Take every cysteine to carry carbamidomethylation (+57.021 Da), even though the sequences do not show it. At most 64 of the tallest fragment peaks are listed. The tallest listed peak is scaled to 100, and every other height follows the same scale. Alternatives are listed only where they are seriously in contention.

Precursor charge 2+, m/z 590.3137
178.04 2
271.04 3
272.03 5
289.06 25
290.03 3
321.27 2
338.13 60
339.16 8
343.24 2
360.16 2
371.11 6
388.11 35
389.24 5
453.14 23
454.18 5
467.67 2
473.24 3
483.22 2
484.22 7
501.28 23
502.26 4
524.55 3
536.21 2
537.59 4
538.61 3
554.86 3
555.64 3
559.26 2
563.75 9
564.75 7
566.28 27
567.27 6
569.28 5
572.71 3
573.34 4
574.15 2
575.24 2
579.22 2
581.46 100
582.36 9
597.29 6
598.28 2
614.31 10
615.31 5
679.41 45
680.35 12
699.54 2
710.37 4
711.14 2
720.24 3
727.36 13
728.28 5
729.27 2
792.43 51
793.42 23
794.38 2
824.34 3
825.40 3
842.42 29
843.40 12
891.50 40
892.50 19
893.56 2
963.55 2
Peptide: CQVILLDYR (confident)
Mods: only the fixed ones | Formula: C52H86N14O15S | Theoretical neutral mass: 1178.6118 Da | Matched intensity: 86% | Bonds covered: 6 of 8 | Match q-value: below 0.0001 | Precursor neutral mass: 1178.613 Da | Order taken from the database: C1-Q2, Y8-R9
Matched peaks:
| m/z | ion |
|---|---|
| 338.13 | y(2) |
| 453.14 | y(3) |
| 566.28 | y(4) |
| 679.41 | y(5) |
| 792.43 | y(6) |
| 891.50 | y(7) |
| 289.06 | b(2) |
| 388.11 | b(3) |
| 501.28 | b(4) |
| 614.31 | b(5) |
| 727.36 | b(6) |
| 842.42 | b(7) |
| 271.04 | b(2)-H2O |
| 272.03 | b(2)-NH3 |
| 371.11 | b(3)-NH3 |
| 483.22 | b(4)-H2O |
| 484.22 | b(4)-NH3 |
| 597.29 | b(5)-NH3 |
| 710.37 | b(6)-NH3 |
| 824.34 | b(7)-H2O |
| 360.16 | a(3) |
| 473.24 | a(4) |
| 581.46 | precursor-H2O^2+ |
| 389.24 | b(3) 13C |
| 454.18 | y(3) 13C |
| 502.26 | b(4) 13C |
| 567.27 | y(4) 13C |
| 598.28 | b(5)-NH3 13C |
| 615.31 | b(5) 13C |
| 680.35 | y(5) 13C |
| 728.28 | b(6) 13C |
| 793.42 | y(6) 13C |
| 843.40 | b(7) 13C |
| 892.50 | y(7) 13C |

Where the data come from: Sample source (organism): Eubacterium limosum. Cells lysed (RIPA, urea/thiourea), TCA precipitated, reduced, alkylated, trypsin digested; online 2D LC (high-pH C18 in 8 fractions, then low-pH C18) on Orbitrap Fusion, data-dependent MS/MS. Sample details: strain: ATCC 8486; genome: CP019962.1; material: cells; treatment: gamma-butyrobetaine as growth substrate; dose: 50 mM; medium: defined anaerobic low salt medium. Digestion was done with trypsin. Data were collected on Orbitrap Fusion. Fragment m/z values are accurate only to about 0.5.